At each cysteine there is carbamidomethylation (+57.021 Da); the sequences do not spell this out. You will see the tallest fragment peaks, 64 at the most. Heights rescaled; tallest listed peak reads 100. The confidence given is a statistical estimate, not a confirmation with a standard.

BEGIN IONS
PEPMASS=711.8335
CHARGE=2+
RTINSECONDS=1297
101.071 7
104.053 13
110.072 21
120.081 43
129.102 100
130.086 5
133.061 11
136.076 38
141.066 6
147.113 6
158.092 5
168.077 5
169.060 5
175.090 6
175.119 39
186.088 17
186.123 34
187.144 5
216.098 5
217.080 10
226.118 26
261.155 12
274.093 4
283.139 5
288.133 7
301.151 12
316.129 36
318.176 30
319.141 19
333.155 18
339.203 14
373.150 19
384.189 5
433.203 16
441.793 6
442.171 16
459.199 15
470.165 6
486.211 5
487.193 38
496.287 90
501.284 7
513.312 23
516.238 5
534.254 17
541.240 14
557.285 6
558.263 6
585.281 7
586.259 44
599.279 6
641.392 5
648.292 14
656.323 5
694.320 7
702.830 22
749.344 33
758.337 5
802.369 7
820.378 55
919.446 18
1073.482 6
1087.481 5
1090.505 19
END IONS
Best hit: QGFGNVATNTDGKN
Confidence: 0.99
Formula: C58H91N19O23
Calculated mass: 1421.6535 Da
Error: -0.8 ppm
Matched intensity: 54%
Cleavages seen: 11 of 13
Organism: Homo sapiens
Measured neutral mass: 1421.652 Da
Order not fixed by the main ion series: Q1-G2, G4-N5
Matched peaks:
a1: 101.071
imm F: 120.081
y1: 133.061
a2: 158.092
b2-H2O: 168.077
b2-NH3: 169.060
b2: 186.088
GK internal: 186.123
TN internal: 216.098
TD internal: 217.080
y2: 261.155
y3-NH3: 301.151
b3-NH3: 316.129
y3: 318.176
FGN internal: 319.141
b3: 333.155
b4-NH3: 373.150
y4: 433.203
b5-H2O: 486.211
b5-NH3: 487.193
y5-H2O: 516.238
y5: 534.254
b6-H2O: 585.281
b6-NH3: 586.259
y6: 648.292
precursor-H2O 2+: 702.830
y7: 749.344
y8-H2O: 802.369
y8: 820.378
y9: 919.446
y11-NH3: 1073.482
b11-H2O: 1087.481
y11: 1090.505

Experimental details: Species: Homo sapiens. The sample: material: ejaculated spermatozoa. These are HCD spectra.